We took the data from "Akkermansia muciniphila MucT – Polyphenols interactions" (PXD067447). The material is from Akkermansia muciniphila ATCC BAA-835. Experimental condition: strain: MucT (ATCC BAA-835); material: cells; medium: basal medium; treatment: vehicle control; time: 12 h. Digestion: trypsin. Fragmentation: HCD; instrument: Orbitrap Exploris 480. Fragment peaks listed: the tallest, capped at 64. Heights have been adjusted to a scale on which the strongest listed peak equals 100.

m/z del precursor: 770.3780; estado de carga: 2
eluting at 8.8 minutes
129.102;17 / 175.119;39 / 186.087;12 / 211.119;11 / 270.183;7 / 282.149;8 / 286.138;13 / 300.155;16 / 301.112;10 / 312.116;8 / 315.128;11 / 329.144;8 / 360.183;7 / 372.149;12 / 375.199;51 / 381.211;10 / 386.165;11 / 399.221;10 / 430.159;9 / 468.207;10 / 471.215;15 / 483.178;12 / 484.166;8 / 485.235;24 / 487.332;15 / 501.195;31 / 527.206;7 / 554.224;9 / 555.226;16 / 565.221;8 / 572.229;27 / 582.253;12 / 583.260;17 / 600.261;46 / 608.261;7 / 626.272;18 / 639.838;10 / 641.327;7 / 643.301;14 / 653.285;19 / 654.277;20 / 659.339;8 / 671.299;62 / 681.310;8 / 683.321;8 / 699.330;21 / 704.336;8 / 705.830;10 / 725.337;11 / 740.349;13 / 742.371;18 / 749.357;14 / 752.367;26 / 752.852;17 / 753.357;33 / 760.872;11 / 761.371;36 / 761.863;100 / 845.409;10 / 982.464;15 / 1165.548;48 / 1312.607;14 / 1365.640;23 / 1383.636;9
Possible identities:
1. ARAMQHNLQDAER: 90%
Modified residues: none | Molecular formula: C61H102N24O21S | Calculated monoisotopic mass: 1538.7372 Da | Mass error: +2.8 ppm | Intensity explained: 32% | Protein match: oxoglutarate dehydrogenase (succinyl-transferring) (Amuc_1693, B2UM67) | Residues: 319-331 | Precursor neutral mass: 1538.741 Da
Assigned peaks: 175.119 -> y1, 211.119 -> b2-NH3, 315.128 -> int(QDA), 375.199 -> y3, 683.321 -> b12^2, 761.371 -> p-H2O^2, 761.863 -> p-NH3^2, 845.409 -> y7, 982.464 -> y8, 1165.548 -> b10, 1312.607 -> y11, 1365.640 -> b12
Probably mixed in: DGQEAVVAKHGEAAR (2+, m/z 769.39): 301.112 -> b3, 430.159 -> b4, 501.195 -> b5, 600.261 -> b6, 699.330 -> b7